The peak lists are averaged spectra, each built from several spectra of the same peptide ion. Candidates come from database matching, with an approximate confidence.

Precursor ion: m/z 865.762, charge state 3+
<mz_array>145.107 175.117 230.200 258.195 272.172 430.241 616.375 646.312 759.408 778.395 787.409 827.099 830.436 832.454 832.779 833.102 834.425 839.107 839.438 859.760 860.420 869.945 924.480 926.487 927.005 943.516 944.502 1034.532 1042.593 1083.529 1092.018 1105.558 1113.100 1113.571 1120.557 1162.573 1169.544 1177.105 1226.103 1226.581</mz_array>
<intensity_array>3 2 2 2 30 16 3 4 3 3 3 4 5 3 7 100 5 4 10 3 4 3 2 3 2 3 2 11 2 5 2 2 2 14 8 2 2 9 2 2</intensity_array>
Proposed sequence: (itraq4)-LGDSELALVC(cam)SQRPASLSQS(ph)PR (80%) or (itraq4)-LGDSELALVC(cam)SQRPASLS(ph)QSPR (10%) or (itraq4)-LGDSELALVC(cam)SQRPAS(ph)LSQSPR (5%)
Localization is not certain.
Fragment matches (top candidate): {"cleaved tag": 145.107, "y1+": 175.117, "a1+": 230.200, "b1+": 258.195, "y2+": 272.172, "b3+": 430.241, "b5+": 646.312, "b6+": 759.408, "b13-H2O++": 778.395, "b13++": 787.409, "b7+": 830.436, "prec-H3PO4+++": 833.102, "y15-H3PO4++": 834.425, "prec-H2O+++": 859.760, "y16-H3PO4++": 869.945, "y9-H3PO4+": 924.480, "y17-H3PO4++": 926.487, "y17-H3PO4++ iso1": 927.005, "b8+": 943.516, "y19-H3PO4++": 1034.532, "b9+": 1042.593, "y19++": 1083.529, "y20-H3PO4++": 1092.018, "b20-H3PO4++": 1113.571, "y21-H3PO4++": 1120.557, "b20++": 1162.573, "y21++": 1169.544}

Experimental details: Sample from Mus musculus. MS2 fragmentation method: HCD.